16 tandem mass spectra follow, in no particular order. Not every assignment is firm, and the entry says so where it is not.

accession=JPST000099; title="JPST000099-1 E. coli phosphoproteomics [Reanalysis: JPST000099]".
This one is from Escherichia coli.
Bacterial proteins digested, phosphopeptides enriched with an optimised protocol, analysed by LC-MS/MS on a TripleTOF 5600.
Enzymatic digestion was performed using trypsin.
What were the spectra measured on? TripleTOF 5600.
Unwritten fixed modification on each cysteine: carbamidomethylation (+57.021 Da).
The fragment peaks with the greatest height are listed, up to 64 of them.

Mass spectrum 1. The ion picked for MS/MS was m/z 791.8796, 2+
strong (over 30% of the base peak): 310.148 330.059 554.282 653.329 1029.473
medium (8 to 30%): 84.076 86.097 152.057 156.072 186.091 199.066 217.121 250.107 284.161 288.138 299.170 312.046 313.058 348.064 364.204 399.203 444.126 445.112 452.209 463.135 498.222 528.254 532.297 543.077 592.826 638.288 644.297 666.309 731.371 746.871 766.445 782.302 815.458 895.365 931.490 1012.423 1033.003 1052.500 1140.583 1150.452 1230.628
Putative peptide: QGITSYS[+79.9663]LVPFPGH
Reliability: very low
Next best: QGITS[+79.9663]YSLVPFPGH, very low; QGIT[+79.9663]SYSLVPFPGH, very low
Same sequence; the site is what is uncertain.
Precursor neutral mass: 1581.745 Da
Fragment matches for the first candidate: [(310.15, "y3"), (554.28, "y5"), (653.33, "y6"), (1029.47, "b9"), (86.10, "Imm-L/I"), (931.49, "b9-H3PO4"), (186.09, "b2"), (399.20, "internal-PFPG"), (299.17, "b3"), (1012.42, "b9-NH3")]

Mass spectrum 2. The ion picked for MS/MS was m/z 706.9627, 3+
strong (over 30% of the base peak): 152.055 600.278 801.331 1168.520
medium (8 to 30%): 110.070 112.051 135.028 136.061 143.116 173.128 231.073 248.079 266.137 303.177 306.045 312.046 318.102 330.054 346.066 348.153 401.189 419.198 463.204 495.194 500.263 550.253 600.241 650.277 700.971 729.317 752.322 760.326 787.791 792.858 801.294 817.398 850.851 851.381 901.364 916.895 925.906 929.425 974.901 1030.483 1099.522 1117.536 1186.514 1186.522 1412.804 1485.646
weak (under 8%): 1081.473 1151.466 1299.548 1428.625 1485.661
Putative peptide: GLM[+15.9949]TVGEMSS[+79.9663]TSLEHCQR
Reliability: high
Next best: GLM[+15.9949]TVGEMS[+79.9663]STSLEHCQR, very low
Same sequence; the site is what is uncertain.
Precursor mass error: +3.8 ppm
Precursor neutral mass: 2117.866 Da
Fragment matches for the first candidate: [(600.28, "y4"), (500.26, "b5-H2O"), (729.32, "y5"), (801.29, "y13^2"), (752.32, "y13-H3PO4^2"), (1030.48, "y8"), (401.19, "b4-H2O"), (901.36, "y15^2"), (303.18, "y2"), (463.20, "y3"), (700.97, "p-H2O^3"), (110.07, "Imm-H"), (419.20, "b4"), (850.85, "y14^2"), (143.12, "a2"), (929.43, "y7"), (550.25, "y9-H3PO4^2"), (925.91, "y16-H3PO4^2"), (974.90, "y16^2"), (1099.52, "y9-H3PO4"), (1186.52, "y10-H3PO4")]

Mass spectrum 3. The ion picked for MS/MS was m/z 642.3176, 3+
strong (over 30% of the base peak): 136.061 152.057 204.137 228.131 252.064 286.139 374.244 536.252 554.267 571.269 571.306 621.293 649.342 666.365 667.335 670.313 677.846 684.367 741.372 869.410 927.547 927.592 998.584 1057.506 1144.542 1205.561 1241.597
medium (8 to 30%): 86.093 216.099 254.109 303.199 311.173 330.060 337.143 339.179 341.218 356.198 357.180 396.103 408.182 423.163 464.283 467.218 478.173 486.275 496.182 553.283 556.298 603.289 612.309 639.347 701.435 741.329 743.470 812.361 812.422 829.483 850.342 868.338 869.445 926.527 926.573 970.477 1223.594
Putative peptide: AAALDELIPGLLSEY[+79.9663]NR
Reliability: low
Next best: AAALDELIPGLLS[+79.9663]EYNR, very low
Same sequence; the site is what is uncertain.
Precursor neutral mass: 1923.931 Da
Fragment matches for the first candidate: [(621.29, "y10^2"), (684.37, "b7"), (1241.60, "y10"), (677.85, "y11^2"), (571.27, "b6"), (1223.59, "y10-H2O")]

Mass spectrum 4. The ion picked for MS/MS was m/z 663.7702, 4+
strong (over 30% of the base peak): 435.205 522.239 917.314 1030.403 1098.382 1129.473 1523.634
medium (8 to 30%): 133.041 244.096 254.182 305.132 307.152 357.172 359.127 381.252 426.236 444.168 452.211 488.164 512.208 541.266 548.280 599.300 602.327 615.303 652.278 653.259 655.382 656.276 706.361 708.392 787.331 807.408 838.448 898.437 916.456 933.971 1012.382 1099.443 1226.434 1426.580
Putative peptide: DGAEDAQDDLVPSIQDDGCESGACK
Reliability: high
Precursor mass error: -3.1 ppm
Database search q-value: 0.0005
Precursor neutral mass: 2651.052 Da
Fragment matches: [(1523.63, "y14"), (1030.40, "b10"), (917.31, "b9"), (522.24, "y5"), (1098.38, "y10"), (1129.47, "b11"), (435.21, "y4"), (1012.38, "b10-H2O"), (1226.43, "y11"), (244.10, "b3"), (426.24, "internal-PSIQ"), (488.16, "b5"), (541.27, "internal-PSIQD"), (307.15, "y2"), (1426.58, "y13")]

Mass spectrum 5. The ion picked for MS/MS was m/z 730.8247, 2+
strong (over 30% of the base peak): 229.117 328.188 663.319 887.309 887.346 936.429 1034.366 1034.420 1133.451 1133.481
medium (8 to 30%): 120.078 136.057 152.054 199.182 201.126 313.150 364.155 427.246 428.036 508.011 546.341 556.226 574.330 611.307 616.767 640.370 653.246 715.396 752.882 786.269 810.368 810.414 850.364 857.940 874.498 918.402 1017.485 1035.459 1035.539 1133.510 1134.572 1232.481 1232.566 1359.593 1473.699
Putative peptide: DLVVFTDENNS[+79.9663]K
Reliability: high
Precursor mass error: +8.0 ppm
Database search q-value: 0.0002
Precursor neutral mass: 1459.635 Da
Fragment matches: [(229.12, "b2"), (328.19, "b3"), (1133.45, "y9"), (887.31, "y7"), (1034.37, "y8"), (201.13, "a2"), (574.33, "b5"), (1035.46, "y9-H3PO4"), (786.27, "y6"), (616.77, "y10^2"), (120.08, "Imm-F")]

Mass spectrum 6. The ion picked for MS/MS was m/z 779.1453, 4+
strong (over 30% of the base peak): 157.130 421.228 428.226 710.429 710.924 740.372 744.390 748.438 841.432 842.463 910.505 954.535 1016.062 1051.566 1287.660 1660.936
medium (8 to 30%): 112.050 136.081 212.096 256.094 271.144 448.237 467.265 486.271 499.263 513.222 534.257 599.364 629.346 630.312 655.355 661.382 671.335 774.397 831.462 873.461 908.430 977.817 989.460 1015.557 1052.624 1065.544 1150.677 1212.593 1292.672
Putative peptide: AIMASDLGLNPNSAGS[+79.9663]DIRVPLPPLTEER
Reliability: low
Next best: AIMASDLGLNPNS[+79.9663]AGSDIRVPLPPLTEER, low; AIMAS[+79.9663]DLGLNPNSAGSDIRVPLPPLTEER, very low
Same sequence; the site is what is uncertain.
Precursor neutral mass: 3112.552 Da
Fragment matches for the first candidate: [(421.23, "y7^2"), (1051.57, "y9"), (841.43, "y7"), (710.43, "y12^2"), (157.13, "a2"), (744.39, "y6"), (1660.94, "y15-H3PO4"), (954.54, "y8"), (1015.56, "y19-H3PO4^2"), (630.31, "y5-NH3"), (1065.54, "b11-H2O"), (534.26, "y4"), (1150.68, "y10")]

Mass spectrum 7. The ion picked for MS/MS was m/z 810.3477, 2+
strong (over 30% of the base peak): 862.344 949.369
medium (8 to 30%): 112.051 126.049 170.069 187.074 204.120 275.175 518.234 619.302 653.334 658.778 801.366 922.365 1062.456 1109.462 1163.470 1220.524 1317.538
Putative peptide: DAVNGTISY[+79.9663]TNEAGK
Reliability: very high
Precursor mass error: -4.2 ppm
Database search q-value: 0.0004
Precursor neutral mass: 1618.681 Da
Fragment matches: [(949.37, "y8"), (862.34, "y7"), (619.30, "y6"), (1062.46, "y9"), (653.33, "b7-H2O"), (1220.52, "y11"), (275.18, "y3"), (658.78, "y12-H2O^2"), (187.07, "b2"), (801.37, "p-H2O^2"), (1317.54, "y12-NH3")]

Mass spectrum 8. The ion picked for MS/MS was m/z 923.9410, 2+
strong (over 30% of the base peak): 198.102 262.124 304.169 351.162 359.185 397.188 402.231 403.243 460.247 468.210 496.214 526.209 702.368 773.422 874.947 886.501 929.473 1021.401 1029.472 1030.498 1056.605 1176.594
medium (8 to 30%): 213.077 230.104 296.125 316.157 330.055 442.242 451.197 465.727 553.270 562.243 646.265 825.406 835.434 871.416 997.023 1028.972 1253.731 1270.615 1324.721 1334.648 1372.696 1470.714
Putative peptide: FGGYAQS[+79.9663]GLLAEITPDK
Reliability: high
Precursor mass error: +6.7 ppm
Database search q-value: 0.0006
Precursor neutral mass: 1845.867 Da
Fragment matches: [(460.25, "y4"), (773.42, "y7"), (874.95, "p-H3PO4^2"), (1056.61, "y10"), (886.50, "y8"), (1176.59, "b12-H3PO4"), (262.12, "b3"), (702.37, "y6"), (496.21, "b5"), (451.20, "internal-S[+79.9663]GLL"), (1334.65, "y12-NH3"), (442.24, "y4-H2O"), (1324.72, "y13-H3PO4")]

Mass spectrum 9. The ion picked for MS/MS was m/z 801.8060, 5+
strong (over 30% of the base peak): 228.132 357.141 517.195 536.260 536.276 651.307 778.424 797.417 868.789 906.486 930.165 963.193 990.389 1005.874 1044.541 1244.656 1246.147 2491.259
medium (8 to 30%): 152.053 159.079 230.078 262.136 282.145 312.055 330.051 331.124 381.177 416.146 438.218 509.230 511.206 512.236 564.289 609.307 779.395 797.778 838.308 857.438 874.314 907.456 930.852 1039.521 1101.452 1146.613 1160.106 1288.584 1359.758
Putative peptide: DANDTGSTEVQVALLTAQINHLQGHFAEHKKDHHSR
Reliability: high
Precursor mass error: +7.5 ppm
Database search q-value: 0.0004
Precursor neutral mass: 4003.994 Da
Fragment matches: [(2491.26, "y21"), (536.28, "y4"), (930.17, "y24^3"), (517.20, "b5"), (1044.54, "y8"), (868.79, "y22^3"), (1244.66, "y10"), (1246.15, "y21^2"), (906.49, "y23^3"), (963.19, "y25^3"), (797.42, "y20^3"), (651.31, "y5"), (990.39, "b10"), (1005.87, "y26^3"), (159.08, "a2"), (857.44, "y14^2"), (1160.11, "y19^2"), (1101.45, "b11-NH3"), (416.15, "b4"), (779.40, "y6"), (874.31, "b9-NH3"), (1039.52, "y17^2"), (230.08, "internal-ND"), (1288.58, "b13")]

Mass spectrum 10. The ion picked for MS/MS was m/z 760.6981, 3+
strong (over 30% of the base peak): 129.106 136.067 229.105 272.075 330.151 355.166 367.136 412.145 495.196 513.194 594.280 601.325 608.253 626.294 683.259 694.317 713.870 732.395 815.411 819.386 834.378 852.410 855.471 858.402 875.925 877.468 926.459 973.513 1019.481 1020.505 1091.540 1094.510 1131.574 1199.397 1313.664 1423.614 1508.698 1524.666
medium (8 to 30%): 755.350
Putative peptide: AGNGETILTSELY[+79.9663]TSKTSAEK
Reliability: high
Precursor mass error: +6.8 ppm
Precursor neutral mass: 2279.072 Da
Fragment matches: [(819.39, "y14^2"), (412.15, "b5-NH3"), (926.46, "y16^2"), (513.19, "b6-NH3"), (1423.61, "y12"), (875.93, "y15^2"), (732.40, "y7-H2O"), (1019.48, "y18^2"), (1524.67, "y13")]

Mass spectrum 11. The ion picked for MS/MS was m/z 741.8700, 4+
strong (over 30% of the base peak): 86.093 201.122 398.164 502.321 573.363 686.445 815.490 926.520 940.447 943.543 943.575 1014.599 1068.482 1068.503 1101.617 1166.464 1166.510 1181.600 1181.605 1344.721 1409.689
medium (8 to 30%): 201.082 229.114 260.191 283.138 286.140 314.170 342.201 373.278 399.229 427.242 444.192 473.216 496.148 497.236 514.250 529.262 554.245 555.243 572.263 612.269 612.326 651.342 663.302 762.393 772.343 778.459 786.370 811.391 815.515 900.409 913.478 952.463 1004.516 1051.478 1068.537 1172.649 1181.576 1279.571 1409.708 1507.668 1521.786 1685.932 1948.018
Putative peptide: S[+79.9663]VNDVKADEQILDIGDASAQELAEILK
Reliability: very high
Precursor mass error: +4.5 ppm
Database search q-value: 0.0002
Precursor neutral mass: 2963.451 Da
Fragment matches: [(815.49, "y7"), (686.45, "y6"), (573.36, "y5"), (943.54, "y8"), (1014.60, "y9"), (1101.62, "y10"), (1068.50, "b10-H3PO4"), (1166.46, "b10"), (1344.72, "y13"), (502.32, "y4"), (926.52, "y8-NH3"), (940.45, "b9-H3PO4"), (398.16, "b4-H3PO4"), (1409.69, "b26^2"), (314.17, "internal-ELA"), (1279.57, "b11"), (1181.58, "b11-H3PO4"), (496.15, "b4"), (1172.65, "y11"), (373.28, "y3"), (811.39, "b8-H3PO4"), (1507.67, "b13"), (497.24, "b5-H3PO4"), (342.20, "internal-ILD"), (286.14, "internal-DIG"), (283.14, "b3-H3PO4")]

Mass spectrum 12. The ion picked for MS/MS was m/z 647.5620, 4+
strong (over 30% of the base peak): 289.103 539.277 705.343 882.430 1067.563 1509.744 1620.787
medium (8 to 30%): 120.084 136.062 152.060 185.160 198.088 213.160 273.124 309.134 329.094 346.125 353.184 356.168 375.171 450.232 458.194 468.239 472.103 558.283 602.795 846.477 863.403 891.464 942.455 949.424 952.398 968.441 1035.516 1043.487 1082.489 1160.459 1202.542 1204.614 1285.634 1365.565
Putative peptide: VICQGFTGSQGTFHSEQAIAYGTK
Reliability: high
Precursor mass error: +0.6 ppm
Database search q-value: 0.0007
Precursor neutral mass: 2586.219 Da
Fragment matches: [(1509.74, "y14"), (539.28, "y5"), (1620.79, "y15-NH3"), (705.34, "b6"), (882.43, "y17-H2O^2"), (602.80, "y11^2"), (468.24, "y4"), (213.16, "b2"), (863.40, "b8"), (450.23, "y4-H2O"), (968.44, "b18^2"), (1204.61, "y11")]

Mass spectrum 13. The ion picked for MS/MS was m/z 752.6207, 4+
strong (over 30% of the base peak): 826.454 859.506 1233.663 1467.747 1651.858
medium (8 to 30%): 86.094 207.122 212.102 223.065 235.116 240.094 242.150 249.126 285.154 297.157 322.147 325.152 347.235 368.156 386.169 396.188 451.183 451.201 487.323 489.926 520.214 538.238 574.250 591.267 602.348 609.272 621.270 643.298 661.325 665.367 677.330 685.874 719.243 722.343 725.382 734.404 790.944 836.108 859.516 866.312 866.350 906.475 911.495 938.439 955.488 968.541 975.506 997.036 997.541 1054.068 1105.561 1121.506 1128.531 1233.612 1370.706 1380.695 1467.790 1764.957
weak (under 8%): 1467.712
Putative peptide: EQQTST[+79.9663]FLGNGIAIPHGTTDTRDQVLK
Reliability: moderate
Next best: EQQTS[+79.9663]TFLGNGIAIPHGTTDTRDQVLK, very low; EQQT[+79.9663]STFLGNGIAIPHGTTDTRDQVLK, very low
Same sequence; the site is what is uncertain.
Precursor neutral mass: 3006.454 Da
Fragment matches for the first candidate: [(1467.75, "y13"), (859.51, "y7"), (1651.86, "y15"), (1233.66, "y11"), (826.45, "y15^2"), (997.54, "y19^2+i"), (240.09, "b2-H2O"), (911.50, "y17^2"), (86.09, "Imm-L/I"), (1764.96, "y16"), (997.04, "y19^2"), (368.16, "b3-H2O"), (602.35, "y5"), (489.93, "y13^3"), (242.15, "internal-GIA"), (386.17, "b3"), (725.38, "y13-H2O^2"), (574.25, "b5"), (487.32, "y4"), (677.33, "y12-NH3^2"), (1370.71, "y12")]

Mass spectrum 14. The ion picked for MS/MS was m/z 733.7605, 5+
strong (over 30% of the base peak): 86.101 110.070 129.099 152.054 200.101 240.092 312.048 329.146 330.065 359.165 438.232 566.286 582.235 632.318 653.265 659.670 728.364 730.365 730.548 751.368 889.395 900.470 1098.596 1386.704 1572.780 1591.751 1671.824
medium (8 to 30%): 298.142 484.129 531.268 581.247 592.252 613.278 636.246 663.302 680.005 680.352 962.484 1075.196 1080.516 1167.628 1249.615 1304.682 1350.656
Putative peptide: QAFHDASFMLRPAHQQQVADILRDPEASENDK
Reliability: high
Precursor mass error: +4.7 ppm
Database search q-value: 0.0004
Precursor neutral mass: 3663.766 Da
Fragment matches: [(1572.78, "y14"), (730.37, "p-NH3^5"), (1671.82, "y15"), (582.24, "b5-NH3"), (1591.75, "b14-H2O"), (1386.70, "y12"), (728.36, "b13-NH3^2"), (110.07, "Imm-H"), (200.10, "b2"), (751.37, "y13^2"), (359.17, "y3-NH3"), (653.27, "b6-NH3"), (889.40, "y8"), (298.14, "internal-PEA"), (663.30, "y6"), (581.25, "b5-H2O"), (592.25, "y5")]

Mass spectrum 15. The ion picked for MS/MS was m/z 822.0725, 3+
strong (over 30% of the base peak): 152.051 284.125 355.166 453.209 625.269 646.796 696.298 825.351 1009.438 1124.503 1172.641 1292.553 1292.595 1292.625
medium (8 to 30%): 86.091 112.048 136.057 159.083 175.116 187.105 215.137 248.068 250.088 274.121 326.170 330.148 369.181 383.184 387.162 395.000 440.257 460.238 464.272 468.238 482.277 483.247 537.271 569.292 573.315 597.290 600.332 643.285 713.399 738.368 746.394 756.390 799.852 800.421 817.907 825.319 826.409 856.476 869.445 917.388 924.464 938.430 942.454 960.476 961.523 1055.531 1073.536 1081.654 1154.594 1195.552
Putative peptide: SVLCIGGSWLVPADALEAGDYDR
Reliability: very high
Precursor mass error: +8.8 ppm
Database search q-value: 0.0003
Precursor neutral mass: 2463.196 Da
Fragment matches: [(696.30, "y6"), (1292.60, "y12"), (825.35, "y7"), (284.13, "internal-PAD"), (646.80, "y12^2"), (625.27, "y5"), (453.21, "y3"), (355.17, "internal-PADA"), (1172.64, "b11"), (1009.44, "y9"), (1124.50, "y10"), (1073.54, "b10"), (942.45, "b9-H2O"), (1055.53, "b10-H2O"), (1195.55, "y11"), (938.43, "y8"), (960.48, "b9"), (274.12, "internal-SW"), (597.29, "internal-PADALE"), (1154.59, "b11-H2O"), (573.32, "b5"), (187.11, "b2"), (175.12, "y1"), (756.39, "b8-H2O")]

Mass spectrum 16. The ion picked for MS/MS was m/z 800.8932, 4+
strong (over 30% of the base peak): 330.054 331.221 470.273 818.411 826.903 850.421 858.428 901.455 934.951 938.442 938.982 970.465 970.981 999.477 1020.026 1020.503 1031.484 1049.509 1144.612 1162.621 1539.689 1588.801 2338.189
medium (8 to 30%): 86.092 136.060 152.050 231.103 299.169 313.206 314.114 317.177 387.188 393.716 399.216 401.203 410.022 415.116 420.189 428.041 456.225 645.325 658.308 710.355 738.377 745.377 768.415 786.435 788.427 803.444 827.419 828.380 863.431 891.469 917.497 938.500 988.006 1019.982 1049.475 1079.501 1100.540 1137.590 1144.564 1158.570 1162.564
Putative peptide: GTSVFSGQVGELVASELCTVVDDGTM[+15.9949]VDRR
Reliability: high
Precursor mass error: +9.7 ppm
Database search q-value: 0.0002
Precursor neutral mass: 3199.544 Da
Fragment matches: [(970.47, "y17^2"), (850.42, "y7"), (331.22, "y2"), (826.90, "y14^2"), (1539.69, "y13"), (1031.48, "b11-H2O"), (901.46, "y8-CH4SO"), (1019.98, "y18^2"), (863.43, "b9"), (420.19, "internal-FSGQ"), (387.19, "internal-VASE"), (401.20, "internal-ASEL"), (1162.56, "b12"), (1049.48, "b11"), (1144.56, "b12-H2O")]